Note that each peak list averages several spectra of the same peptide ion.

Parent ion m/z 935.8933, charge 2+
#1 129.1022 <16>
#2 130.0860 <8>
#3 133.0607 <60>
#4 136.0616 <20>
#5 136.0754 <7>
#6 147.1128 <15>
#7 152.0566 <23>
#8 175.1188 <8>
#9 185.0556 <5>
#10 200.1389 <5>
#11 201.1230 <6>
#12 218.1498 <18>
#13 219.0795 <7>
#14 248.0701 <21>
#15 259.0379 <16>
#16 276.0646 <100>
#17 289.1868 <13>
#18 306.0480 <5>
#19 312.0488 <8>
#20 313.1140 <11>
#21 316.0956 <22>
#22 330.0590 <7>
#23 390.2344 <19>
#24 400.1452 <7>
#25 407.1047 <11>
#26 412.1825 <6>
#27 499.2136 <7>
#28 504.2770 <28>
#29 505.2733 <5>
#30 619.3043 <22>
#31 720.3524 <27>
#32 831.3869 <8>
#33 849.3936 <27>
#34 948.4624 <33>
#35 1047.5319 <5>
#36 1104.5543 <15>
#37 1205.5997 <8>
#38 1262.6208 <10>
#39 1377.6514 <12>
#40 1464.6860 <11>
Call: DC[Carbamidomethyl]MSN[Deamidated]GTGVVETN[Deamidated]NTAAK (65%) or DC[Carbamidomethyl]MSN[Deamidated]GTGVVETNN[Deamidated]TAAK (30%)
Ions assigned (first sequence): 129.1022 [y1-H2O] | 130.0860 [y1-NH3] | 147.1128 [y1] | 200.1389 [y2-H2O] | 201.1230 [y2-NH3] | 218.1498 [y2] | 219.0795 [int(MS)] | 248.0701 [a2] | 276.0646 [b2] | 289.1868 [y3] | 390.2344 [y4] | 407.1047 [b3] | 504.2770 [y5] | 505.2733 [y5 isotope] | 619.3043 [y6] | 720.3524 [y7] | 831.3869 [y8-H2O] | 849.3936 [y8] | 948.4624 [y9] | 1047.5319 [y10] | 1104.5543 [y11] | 1205.5997 [y12] | 1262.6208 [y13] | 1377.6514 [y14] | 1464.6860 [y15]

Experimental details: Source species: Escherichia coli. Fragmentation used: HCD.